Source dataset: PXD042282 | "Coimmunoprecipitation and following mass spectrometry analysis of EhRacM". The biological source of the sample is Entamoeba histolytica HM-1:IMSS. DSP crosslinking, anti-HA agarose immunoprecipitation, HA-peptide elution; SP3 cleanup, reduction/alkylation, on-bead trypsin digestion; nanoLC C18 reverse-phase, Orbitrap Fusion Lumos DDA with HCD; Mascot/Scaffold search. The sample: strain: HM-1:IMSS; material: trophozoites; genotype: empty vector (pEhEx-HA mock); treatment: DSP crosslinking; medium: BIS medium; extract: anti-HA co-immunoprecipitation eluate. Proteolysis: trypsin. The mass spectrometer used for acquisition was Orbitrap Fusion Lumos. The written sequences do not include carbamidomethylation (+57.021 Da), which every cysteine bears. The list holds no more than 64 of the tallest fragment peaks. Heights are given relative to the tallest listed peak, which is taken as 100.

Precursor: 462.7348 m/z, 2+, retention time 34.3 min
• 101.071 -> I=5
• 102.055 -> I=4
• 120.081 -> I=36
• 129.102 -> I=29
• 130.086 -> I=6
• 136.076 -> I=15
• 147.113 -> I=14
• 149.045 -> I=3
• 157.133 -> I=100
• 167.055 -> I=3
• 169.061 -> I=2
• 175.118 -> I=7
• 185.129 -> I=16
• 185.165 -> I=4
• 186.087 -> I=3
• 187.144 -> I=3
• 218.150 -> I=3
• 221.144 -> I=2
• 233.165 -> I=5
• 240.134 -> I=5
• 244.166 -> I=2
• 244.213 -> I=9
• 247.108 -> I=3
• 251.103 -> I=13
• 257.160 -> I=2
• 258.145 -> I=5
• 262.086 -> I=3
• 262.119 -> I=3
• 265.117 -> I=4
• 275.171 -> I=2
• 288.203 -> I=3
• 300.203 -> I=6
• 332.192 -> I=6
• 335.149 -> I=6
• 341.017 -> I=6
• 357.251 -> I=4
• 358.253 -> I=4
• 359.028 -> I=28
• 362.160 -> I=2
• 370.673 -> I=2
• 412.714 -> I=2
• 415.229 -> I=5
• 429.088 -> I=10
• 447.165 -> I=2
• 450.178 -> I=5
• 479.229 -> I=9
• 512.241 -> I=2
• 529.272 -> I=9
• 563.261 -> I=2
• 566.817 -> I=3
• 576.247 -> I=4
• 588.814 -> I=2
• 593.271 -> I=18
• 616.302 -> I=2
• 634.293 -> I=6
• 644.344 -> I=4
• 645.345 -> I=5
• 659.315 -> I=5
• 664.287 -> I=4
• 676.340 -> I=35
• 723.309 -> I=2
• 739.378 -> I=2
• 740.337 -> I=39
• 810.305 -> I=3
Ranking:
1. AIFNM[Oxidation]NAK | secure, 99%
Precursor mass error: +1.7 ppm | Precursor neutral mass: 923.455 Da | Order not fixed by the main ion series: A1-I2
What each peak is: 157.13 a(2), 740.34 y(6), 120.08 imm F, 676.34 y(6)-CH4SO, 129.10 y(1)-H2O, 593.27 b(5), 185.13 b(2), 147.11 y(1), 529.27 y(5)-CH4SO, 479.23 y(4), 130.09 y(1)-NH3, 332.19 b(3), 415.23 y(4)-CH4SO, 576.25 b(5)-NH3, 262.09 int(NM[Oxidation]), 186.09 int(NA), 262.12 int(FN), 218.15 y(2), 370.67 y(6)++, 723.31 y(6)-NH3, 447.17 int(NM[Oxidation]NA), 362.16 y(6)-NH3++